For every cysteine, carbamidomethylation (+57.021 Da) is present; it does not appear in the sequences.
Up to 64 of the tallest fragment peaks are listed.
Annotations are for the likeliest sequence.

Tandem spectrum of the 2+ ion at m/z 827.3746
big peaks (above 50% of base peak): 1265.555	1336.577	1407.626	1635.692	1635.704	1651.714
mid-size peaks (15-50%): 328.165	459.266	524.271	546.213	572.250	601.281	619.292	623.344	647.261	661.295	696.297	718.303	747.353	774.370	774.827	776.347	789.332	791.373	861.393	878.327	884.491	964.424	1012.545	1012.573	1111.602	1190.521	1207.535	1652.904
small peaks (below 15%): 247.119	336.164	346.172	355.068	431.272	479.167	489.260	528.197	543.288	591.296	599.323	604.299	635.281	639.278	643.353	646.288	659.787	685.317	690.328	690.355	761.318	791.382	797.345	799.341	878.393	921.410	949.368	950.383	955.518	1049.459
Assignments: {"y7": 604.299, "y9 +GD": 776.347, "y11 +TS": 964.424, "b4": 459.266, "b5 +C": 619.292, "b6 +A": 690.328, "b7 +T": 791.382, "b13": 1265.555, "b14 +A": 1336.577, "b15 +A": 1407.626, "b3-H2O": 328.165, "b5-H2O": 601.281, "b12-H2O": 1190.521, "a4": 431.272}
Sequences that fit:
1. MTIICATSGDTGGAAVE: near certain, 99%
Mods: only the fixed ones
Monoisotopic mass: 1652.7386 Da
Share of listed intensity explained: 31%
Cleavages seen: 9 of 16
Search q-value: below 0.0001
Organism: Caulobacter vibrioides
Specificity: one end was not made by the enzyme
Order taken from the database: M1-I4, G9-D10, T11-G13, V16-E17

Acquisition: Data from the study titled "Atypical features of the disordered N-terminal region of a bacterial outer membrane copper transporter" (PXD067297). The specimen is from Caulobacter vibrioides NA1000. Conditions of this sample: strain: NA1000; medium: PYE. Protease used: trypsin. Mass spectrometer used: timsTOF Pro.